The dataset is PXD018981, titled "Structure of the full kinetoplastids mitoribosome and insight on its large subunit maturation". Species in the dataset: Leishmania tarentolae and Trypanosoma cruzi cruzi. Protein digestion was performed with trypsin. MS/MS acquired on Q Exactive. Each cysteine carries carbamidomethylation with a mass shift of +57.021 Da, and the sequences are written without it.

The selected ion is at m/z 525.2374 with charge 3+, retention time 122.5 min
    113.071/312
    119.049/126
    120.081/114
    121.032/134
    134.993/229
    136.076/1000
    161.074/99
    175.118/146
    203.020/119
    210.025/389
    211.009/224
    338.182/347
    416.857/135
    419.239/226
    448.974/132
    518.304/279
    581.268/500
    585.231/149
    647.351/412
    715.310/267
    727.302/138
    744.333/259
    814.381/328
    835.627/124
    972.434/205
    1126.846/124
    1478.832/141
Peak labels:
175.118 y1
338.182 y2
581.268 y4
744.333 y5
972.434 y7
727.302 y5-NH3
585.231 b6-NH3
161.074 a2
136.076 imm(Y)
Peptide: GMDNAIDLYNEYR
Match confidence: 0.90
Molecular formula: C67H100N18O24S; Precursor error: +1.6 ppm; Bonds covered: 5 of 12; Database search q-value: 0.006; Observed mass: 1572.690 Da; Order not shown by the fragments: G1-I6, D7-L8, N10-E11